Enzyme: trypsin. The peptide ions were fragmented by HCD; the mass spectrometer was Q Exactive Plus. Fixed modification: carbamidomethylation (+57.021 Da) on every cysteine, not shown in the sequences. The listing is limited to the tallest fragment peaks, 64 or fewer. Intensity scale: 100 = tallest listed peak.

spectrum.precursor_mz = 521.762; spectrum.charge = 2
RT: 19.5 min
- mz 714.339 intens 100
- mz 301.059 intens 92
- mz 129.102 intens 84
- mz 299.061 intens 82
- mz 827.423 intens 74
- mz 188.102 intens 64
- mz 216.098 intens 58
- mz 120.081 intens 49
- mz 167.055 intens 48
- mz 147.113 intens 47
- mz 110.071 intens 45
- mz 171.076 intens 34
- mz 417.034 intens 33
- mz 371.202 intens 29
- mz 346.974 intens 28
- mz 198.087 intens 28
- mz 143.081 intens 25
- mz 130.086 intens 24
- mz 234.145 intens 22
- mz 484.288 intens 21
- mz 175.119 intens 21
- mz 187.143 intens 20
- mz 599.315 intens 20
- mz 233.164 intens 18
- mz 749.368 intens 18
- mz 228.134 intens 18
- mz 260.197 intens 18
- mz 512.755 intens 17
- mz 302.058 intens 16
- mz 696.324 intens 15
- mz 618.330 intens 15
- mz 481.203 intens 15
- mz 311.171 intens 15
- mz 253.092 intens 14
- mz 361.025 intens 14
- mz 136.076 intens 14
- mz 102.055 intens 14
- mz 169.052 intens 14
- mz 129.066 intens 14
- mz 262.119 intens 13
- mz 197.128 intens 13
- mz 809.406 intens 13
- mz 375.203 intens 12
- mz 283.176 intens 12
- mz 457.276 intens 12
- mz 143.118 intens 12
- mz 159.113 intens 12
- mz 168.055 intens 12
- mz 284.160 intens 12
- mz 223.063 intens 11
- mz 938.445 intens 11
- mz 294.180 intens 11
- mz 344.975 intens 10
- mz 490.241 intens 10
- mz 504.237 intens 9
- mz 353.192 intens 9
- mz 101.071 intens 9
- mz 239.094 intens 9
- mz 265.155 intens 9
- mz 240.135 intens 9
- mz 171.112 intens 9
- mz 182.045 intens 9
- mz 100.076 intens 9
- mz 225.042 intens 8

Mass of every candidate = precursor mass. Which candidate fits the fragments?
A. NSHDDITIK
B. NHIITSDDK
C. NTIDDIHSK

Answer: C, NTIDDIHSK. Matched b and y ion counts: 2 for A, 1 for B and 8 for C.

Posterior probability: 99%
Labelled peaks: 110.071 = immonium H | 129.102 = y_1-18 | 130.086 = y_1-17 | 147.113 = y_1 | 188.102 = a_2 | 198.087 = b_2-18 | 216.098 = b_2 | 234.145 = y_2 | 311.171 = b_3-18 | 353.192 = y_3-18 | 371.202 = y_3 | 481.203 = DDIH internal | 484.288 = y_4 | 512.755 = p-18^2 | 599.315 = y_5 | 696.324 = y_6-18 | 714.339 = y_6 | 809.406 = y_7-18 | 827.423 = y_7